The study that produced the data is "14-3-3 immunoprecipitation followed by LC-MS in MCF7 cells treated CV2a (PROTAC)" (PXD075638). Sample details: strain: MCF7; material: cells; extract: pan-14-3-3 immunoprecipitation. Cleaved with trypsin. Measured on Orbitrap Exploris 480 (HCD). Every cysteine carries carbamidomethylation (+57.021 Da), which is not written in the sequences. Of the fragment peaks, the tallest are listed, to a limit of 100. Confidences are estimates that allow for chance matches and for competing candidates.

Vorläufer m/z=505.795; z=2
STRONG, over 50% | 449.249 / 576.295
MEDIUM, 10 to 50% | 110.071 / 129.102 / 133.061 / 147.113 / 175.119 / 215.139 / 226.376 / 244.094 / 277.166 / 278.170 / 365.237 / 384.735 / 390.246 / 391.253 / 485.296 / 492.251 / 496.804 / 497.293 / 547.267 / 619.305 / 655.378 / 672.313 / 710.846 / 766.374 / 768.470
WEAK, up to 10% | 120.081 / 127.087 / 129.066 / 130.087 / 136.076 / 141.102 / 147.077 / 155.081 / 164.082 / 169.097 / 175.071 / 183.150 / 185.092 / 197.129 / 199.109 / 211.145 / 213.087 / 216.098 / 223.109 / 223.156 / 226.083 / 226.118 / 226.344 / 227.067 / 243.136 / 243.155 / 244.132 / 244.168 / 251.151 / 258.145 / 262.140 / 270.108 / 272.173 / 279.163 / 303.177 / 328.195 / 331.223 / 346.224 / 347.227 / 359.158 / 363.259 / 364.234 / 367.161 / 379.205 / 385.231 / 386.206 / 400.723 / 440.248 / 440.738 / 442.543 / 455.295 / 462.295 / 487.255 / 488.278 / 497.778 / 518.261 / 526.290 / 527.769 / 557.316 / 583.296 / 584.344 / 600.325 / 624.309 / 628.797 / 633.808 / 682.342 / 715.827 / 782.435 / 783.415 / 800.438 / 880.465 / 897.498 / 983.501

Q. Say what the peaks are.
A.
ion	m/z
y1	175.119
a2	183.150
b2	211.145
y4^2	243.155
y2	272.173
y7^2	400.723
y8-H2O^2	440.248
y8-NH3^2	440.738
y8^2	449.249
y4	485.296
b5	526.290
y5-NH3	583.296
y5	600.325
y7-H2O	782.435
y7-NH3	783.415
y7	800.438
y8-NH3	880.465
y8	897.498

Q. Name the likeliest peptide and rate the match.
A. IPTVDGRPR
Assignment confidence: 90%

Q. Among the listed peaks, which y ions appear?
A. y1, y2, y4, y5, y7 and y8.

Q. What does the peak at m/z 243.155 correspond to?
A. Peak at m/z 243.155, assigned y4^2: the last 4 residues (GRPR), charge 2+.

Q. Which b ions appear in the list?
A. b2 and b5.